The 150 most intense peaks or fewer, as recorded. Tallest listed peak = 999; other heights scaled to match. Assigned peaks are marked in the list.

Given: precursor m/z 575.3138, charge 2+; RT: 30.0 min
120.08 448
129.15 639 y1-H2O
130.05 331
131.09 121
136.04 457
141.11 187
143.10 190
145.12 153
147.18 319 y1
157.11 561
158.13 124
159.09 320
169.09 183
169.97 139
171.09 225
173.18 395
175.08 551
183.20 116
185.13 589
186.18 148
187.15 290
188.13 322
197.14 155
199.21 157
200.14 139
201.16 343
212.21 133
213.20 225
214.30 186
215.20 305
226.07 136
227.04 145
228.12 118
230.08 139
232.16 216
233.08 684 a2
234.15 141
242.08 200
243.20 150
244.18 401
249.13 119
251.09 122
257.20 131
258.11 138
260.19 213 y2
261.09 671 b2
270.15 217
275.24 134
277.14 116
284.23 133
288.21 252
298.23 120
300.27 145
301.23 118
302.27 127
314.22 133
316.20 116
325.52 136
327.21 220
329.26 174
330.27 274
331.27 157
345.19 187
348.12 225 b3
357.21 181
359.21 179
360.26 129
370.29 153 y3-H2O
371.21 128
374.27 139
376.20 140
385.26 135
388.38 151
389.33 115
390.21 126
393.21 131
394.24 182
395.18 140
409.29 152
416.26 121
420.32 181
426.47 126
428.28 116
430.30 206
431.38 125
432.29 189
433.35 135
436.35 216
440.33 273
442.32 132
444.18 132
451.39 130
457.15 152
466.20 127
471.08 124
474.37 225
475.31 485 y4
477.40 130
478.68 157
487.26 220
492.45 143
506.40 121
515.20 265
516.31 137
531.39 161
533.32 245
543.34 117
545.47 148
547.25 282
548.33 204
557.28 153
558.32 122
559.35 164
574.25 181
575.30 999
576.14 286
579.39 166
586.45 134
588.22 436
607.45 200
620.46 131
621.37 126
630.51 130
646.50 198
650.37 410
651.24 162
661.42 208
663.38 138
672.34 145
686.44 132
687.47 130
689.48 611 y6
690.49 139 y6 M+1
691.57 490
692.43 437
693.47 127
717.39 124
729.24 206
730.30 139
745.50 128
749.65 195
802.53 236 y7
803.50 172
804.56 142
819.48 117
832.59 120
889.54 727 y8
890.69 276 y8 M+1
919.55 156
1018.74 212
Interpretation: MESITISQLK
How sure: almost certain
Modified residues: none
Error: +1.7 ppm
Bonds covered: 6 of 9
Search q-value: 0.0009
Observed mass: 1148.613 Da
Order taken from the database: M1-E2, T5-I6, S7-Q8

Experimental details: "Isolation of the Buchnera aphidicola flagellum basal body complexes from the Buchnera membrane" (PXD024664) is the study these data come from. In terms of species, the sample is from Buchnera aphidicola str. APS (Acyrthosiphon pisum). Conditions of this sample: strain: APS (symbiont of Acyrthosiphon pisum); material: Buchnera cells isolated from pea aphids; host: Acyrthosiphon pisum line LSR1, 4th instar. The peptides come from proteins digested with trypsin. The peptides were measured on Orbitrap Fusion. The fragment scans are low resolution (about ±0.5 m/z).